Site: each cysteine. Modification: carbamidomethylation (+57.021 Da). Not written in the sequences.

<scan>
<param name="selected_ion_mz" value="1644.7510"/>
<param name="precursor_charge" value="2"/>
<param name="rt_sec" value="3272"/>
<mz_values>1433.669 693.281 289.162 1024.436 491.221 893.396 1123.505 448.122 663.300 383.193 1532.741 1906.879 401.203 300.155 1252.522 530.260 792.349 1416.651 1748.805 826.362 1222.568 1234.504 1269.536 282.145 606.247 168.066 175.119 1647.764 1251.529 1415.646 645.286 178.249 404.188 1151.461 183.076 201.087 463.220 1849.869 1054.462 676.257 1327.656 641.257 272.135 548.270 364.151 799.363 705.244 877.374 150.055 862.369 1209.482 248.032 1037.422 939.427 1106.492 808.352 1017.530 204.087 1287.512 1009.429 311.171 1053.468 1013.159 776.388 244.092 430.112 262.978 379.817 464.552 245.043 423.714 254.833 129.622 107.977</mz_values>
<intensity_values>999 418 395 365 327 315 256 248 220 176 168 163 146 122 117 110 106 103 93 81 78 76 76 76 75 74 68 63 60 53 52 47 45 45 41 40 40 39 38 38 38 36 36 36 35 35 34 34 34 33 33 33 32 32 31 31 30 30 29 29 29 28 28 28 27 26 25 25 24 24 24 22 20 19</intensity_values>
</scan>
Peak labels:
175.119  y1 +R
289.162  y2 +N
404.188  y3 +D
491.221  y4 +S
606.247  y5 +D
1024.436  y9
1123.505  y10 +V
1222.568  y11 +V
1433.669  y13 +PN
1532.741  y14 +V
1647.764  y15 +D
1748.805  y16 +T
272.135  y2-NH3
1415.646  y13-H2O
1416.651  y13-NH3
893.396  b8-NH3
311.171  int. VPN
364.151  int. TFD
463.220  int. VTFD
Suggested sequence: GLVTFDYNNNTLGMTDVPNVVM[Oxidation]TVADSDNR - 90%
PTMs: oxidation on M22; Theoretical neutral mass: 3287.5075 Da; Precursor mass error: -6.1 ppm; Cleavages seen: 12 of 29; Source protein: DUF4595 domain-containing protein (PIOMA14_I_0883, A0A0S3UIS1); Position in protein: 77-106; Protein's organism: Prevotella intermedia; Neutral mass: 3287.487 Da; Residues whose order the peaks leave open: G1-M14, P18-N19, M22-A25

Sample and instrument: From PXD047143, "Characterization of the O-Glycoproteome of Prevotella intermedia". Organism: Prevotella intermedia ATCC 25611 = DSM 20706. The sample: strain: ATCC 25611. Digestion protease: trypsin. The data come from Orbitrap Fusion Lumos.